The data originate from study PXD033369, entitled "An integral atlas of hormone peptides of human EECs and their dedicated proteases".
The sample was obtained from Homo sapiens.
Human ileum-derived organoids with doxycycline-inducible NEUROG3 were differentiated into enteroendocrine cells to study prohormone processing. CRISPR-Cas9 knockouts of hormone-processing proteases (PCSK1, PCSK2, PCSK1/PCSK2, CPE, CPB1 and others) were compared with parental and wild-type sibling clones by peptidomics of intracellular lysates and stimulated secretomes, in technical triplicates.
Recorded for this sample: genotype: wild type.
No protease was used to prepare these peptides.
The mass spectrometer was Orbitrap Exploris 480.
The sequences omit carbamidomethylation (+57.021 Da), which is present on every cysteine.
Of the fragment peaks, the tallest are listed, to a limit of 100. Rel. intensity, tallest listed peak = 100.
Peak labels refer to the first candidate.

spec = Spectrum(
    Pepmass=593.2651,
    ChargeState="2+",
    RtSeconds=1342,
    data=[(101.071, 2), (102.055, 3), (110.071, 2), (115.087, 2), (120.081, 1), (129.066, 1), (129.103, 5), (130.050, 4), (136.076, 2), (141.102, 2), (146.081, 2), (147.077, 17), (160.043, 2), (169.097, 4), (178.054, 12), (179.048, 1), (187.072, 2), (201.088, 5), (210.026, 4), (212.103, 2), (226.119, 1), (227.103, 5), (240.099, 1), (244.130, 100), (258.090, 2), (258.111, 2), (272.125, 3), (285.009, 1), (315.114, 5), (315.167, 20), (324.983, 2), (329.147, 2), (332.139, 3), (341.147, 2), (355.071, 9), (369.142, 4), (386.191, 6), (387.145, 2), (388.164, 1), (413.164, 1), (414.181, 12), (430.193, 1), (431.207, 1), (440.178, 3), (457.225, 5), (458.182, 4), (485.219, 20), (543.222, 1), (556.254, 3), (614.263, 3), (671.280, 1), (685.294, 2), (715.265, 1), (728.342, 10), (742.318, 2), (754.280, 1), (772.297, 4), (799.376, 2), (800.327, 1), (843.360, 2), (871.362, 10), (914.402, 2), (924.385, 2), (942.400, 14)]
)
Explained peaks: {"101.071": "Q immonium", "102.055": "a1", "129.066": "y1-18", "130.050": "y1-17", "141.102": "internal AP-28", "147.077": "y1", "169.097": "internal AP", "187.072": "b2", "201.088": "internal AE", "226.119": "y2-18", "227.103": "y2-17", "240.099": "b3-18", "244.130": "y2", "258.090": "internal PC", "258.111": "b3", "272.125": "internal AEA", "315.114": "internal PCG", "315.167": "y3", "329.147": "internal GAEA", "369.142": "b4-18", "388.164": "internal CGVA", "414.181": "internal PCGV", "440.178": "b5-18", "485.219": "internal PCGVA", "614.263": "y6-17", "715.265": "b7", "728.342": "y7", "754.280": "b8-18", "772.297": "b8", "799.376": "y8", "871.362": "b9", "914.402": "a10", "924.385": "b10-18", "942.400": "b10"}
Hits:
1) EGAEAPCGVAPQ: confident
Modified residues: only the fixed ones | Chemical formula: C48H76N14O19S | Calculated monoisotopic mass: 1184.5132 Da | Intensity explained: 76% | Cleavages seen: 9 of 11 | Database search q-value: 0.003 | Source protein: Prostasin (PRSS8, Q16651) | Residues: 31-42 | Measured neutral mass: 1184.516 Da | Order not fixed by the main ion series: E1-G2, P6-C7